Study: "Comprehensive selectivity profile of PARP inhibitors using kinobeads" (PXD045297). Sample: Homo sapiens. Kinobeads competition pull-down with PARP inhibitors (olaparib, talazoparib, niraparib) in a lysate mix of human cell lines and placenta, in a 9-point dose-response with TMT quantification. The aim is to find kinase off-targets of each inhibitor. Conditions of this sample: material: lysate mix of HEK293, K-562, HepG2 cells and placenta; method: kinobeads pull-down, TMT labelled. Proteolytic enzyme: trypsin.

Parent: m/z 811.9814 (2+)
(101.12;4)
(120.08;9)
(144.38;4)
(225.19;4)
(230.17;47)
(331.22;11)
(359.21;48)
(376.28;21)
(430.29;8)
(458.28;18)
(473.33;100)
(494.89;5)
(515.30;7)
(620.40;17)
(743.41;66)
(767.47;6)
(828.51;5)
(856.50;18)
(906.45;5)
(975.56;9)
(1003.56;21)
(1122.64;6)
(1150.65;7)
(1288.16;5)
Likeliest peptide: (+229.16)-EVGLDLFFPK(+229.16), probability 99%
Precursor error: -0.2 ppm
Explained intensity: 88%
Bond coverage: 8 of 9
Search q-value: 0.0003
Measured neutral mass: 1621.948 Da
Peak labels: imm. F = 120.08; cleaved tag = 230.17; a1 = 331.22; b1 = 359.21; y1 = 376.28; a2 = 430.29; b2 = 458.28; y2 = 473.33; b3 = 515.30; y3 = 620.40; b5 = 743.41; y4 = 767.47; b6 = 856.50; b7 = 1003.56